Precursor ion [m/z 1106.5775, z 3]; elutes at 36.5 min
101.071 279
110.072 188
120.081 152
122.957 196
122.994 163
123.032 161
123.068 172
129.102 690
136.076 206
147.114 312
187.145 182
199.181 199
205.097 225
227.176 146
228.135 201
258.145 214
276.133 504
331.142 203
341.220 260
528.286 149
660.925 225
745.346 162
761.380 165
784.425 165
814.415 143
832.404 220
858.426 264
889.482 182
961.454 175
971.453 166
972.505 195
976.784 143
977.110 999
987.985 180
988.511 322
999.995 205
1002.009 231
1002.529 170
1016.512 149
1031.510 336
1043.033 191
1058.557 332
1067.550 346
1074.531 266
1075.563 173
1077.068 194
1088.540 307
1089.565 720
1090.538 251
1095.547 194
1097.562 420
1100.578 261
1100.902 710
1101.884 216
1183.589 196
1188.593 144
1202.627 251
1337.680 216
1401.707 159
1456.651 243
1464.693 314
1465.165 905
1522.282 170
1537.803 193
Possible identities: {"IIENLNKKYNLNADTEELIKEAENIEEK": "90%"}
Molecular formula: C144H237N37O52
Error: +2.1 ppm
Order taken from the database: E3-L11, N12-E17, I19-K20, E23-E27
Fragment matches: {"147.114": "y(1)", "761.380": "y(6)", "832.404": "y(7)", "961.454": "y(8)", "1202.627": "y(10)", "987.985": "y(17)^2", "227.176": "b(2)", "1002.009": "b(17)^2", "1058.557": "b(18)^2", "129.102": "y(1)-H2O", "258.145": "y(2)-H2O", "199.181": "a(2)", "1100.578": "parent-H2O^3", "1100.902": "parent-NH3^3", "136.076": "immonium Y"}

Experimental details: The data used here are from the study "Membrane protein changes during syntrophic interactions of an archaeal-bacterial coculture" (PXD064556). Species listed for the study: Nitratidesulfovibrio vulgaris str. Hildenborough and Methanococcus maripaludis S2. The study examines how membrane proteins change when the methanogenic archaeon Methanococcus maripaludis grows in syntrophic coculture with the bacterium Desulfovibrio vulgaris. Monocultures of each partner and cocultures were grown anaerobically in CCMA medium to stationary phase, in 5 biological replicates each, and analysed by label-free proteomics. Sample conditions: treatment: monoculture; material: whole cells; medium: CCMA medium, anaerobic, 37 °C; time: stationary phase. For digestion, trypsin was used. Measured on Orbitrap Exploris 480 (HCD).